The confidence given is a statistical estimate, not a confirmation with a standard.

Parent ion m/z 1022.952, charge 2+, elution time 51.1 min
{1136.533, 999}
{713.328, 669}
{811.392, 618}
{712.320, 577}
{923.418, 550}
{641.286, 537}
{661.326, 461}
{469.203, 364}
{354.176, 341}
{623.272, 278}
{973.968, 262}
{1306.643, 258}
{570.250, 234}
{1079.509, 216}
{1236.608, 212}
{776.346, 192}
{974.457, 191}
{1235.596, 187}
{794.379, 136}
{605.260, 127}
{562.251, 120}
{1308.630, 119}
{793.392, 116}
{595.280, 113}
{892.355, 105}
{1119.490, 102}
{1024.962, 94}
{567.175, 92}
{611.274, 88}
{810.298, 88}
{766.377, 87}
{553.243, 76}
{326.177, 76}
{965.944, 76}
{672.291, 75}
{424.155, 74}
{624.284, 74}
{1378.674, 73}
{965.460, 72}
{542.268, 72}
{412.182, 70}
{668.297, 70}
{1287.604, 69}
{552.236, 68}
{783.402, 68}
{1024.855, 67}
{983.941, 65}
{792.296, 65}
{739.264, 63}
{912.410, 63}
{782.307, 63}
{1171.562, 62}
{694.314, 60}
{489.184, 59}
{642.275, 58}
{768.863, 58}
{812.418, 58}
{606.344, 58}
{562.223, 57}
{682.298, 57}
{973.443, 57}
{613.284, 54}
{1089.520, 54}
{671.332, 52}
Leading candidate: GT[+79.9663]GGVDTAAVGGVFDVSNADR, 50%; or GTGGVDT[+79.9663]AAVGGVFDVSNADR, 45%
Source protein: Creatine kinase B-type (CKB, P12277); Location: 321-341; Observed mass: 2043.889 Da
Identified fragments for the leading candidate: 562.251 is y5 | 661.326 is y6 | 776.346 is y7 | 923.418 is y8 | 1079.509 is y10 | 1136.533 is y11 | 1235.596 is y12 | 1306.643 is y13 | 567.175 is b6 | 739.264 is b8 | 810.298 is b9 | 1119.490 is y11-NH3 | 354.176 is b5-H3PO4 | 469.203 is b6-H3PO4 | 570.250 is b7-H3PO4 | 641.286 is b8-H3PO4 | 712.320 is b9-H3PO4 | 792.296 is b9-H2O | 811.392 is b10-H3PO4 | 1171.562 is b14-H3PO4 | 782.307 is a9 | 973.968 is precursor-H3PO4++ | 1236.608 is y12 isotope

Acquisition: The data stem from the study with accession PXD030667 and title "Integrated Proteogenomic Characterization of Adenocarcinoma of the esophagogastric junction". Sample species: Homo sapiens. Protease for the digest: trypsin. Measured on autoflex.